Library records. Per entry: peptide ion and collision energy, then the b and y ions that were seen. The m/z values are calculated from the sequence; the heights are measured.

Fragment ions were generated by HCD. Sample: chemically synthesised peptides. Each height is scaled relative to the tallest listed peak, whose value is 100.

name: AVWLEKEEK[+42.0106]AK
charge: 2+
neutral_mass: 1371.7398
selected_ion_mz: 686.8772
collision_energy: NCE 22
mz_array: [1226.642, 1202.642, 1016.562, 985.499, 903.478, 856.456, 774.436, 651.359, 646.341, 601.824, 599.319, 517.298, 508.785, 470.276, 388.255, 357.192, 218.150, 171.113, 147.113]
intensity_array: [11, 12, 19, 4, 23, 4, 17, 9, 8, 100, 9, 5, 11, 8, 5, 16, 5, 2, 4]
label: ["b10", "y9", "y8", "b8", "y7", "b7", "y6", "y10(2+)", "y5", "y9(2+)", "b5", "y4", "y8(2+)", "b4", "y3", "b3", "y2", "b2", "y1"]

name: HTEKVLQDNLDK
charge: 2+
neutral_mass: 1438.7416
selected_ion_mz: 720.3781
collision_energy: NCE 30
mz_array: [1302.690, 1293.643, 1201.642, 1178.616, 1072.600, 1065.532, 951.489, 944.505, 845.436, 836.462, 732.352, 708.404, 651.849, 647.325, 604.294, 595.320, 496.251, 489.267, 368.156, 262.140, 239.114, 147.113]
intensity_array: [40, 10, 80, 20, 20, 10, 20, 40, 50, 10, 20, 20, 40, 60, 20, 20, 20, 40, 10, 40, 100, 20]
label: ["y11", "b11", "y10", "b10", "y9", "b9", "b8", "y8", "y7", "b7", "y6", "b6", "y11(2+)", "b11(2+)", "y5", "b5", "b4", "y4", "b3", "y2", "b2", "y1"]

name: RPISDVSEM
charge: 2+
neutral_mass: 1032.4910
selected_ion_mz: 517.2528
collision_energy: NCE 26
mz_array: [884.447, 755.405, 668.373, 569.304, 454.277, 442.727, 378.206, 367.245, 366.133, 334.690, 285.156, 279.101, 254.161, 150.058]
intensity_array: [100, 61, 60, 23, 1, 7, 7, 4, 11, 4, 1, 11, 2, 60]
label: ["b8", "b7", "b6", "b5", "b4", "b8(2+)", "b7(2+)", "b3", "y3", "b6(2+)", "b5(2+)", "y2", "b2", "y1"]

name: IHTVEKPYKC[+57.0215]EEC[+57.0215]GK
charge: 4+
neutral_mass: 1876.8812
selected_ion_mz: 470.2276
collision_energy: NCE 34
mz_array: [1170.492, 1073.439, 910.376, 814.376, 782.281, 763.853, 714.318, 649.797, 622.250, 588.940, 585.750, 580.309, 577.932, 543.253, 537.223, 509.571, 493.208, 455.691, 451.266, 391.644, 390.835, 364.165, 352.198, 251.150, 204.134, 147.113]
intensity_array: [22, 15, 29, 9, 50, 9, 14, 19, 16, 26, 100, 10, 2, 8, 28, 3, 15, 18, 3, 3, 34, 33, 22, 66, 18, 14]
label: ["y9", "y8", "y7", "y13(2+)", "y6", "y12(2+)", "y11(2+)", "y10(2+)", "y5", "y14(3+)", "y9(2+)", "b5", "b14(3+)", "y13(3+)", "y8(2+)", "y12(3+)", "y4", "y7(2+)", "b4", "y6(2+)", "y9(3+)", "y3", "b3", "b2", "y2", "y1"]

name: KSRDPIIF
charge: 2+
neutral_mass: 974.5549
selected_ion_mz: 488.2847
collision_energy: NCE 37
mz_array: [847.467, 810.483, 697.399, 584.315, 489.307, 487.262, 424.237, 405.745, 392.254, 372.235, 349.203, 292.661, 279.170, 244.135, 166.086]
intensity_array: [8, 11, 100, 14, 1, 46, 1, 7, 22, 8, 46, 9, 20, 5, 35]
label: ["y7", "b7", "b6", "b5", "y4", "b4", "y7(2+)", "b7(2+)", "y3", "b3", "b6(2+)", "b5(2+)", "y2", "b4(2+)", "y1"]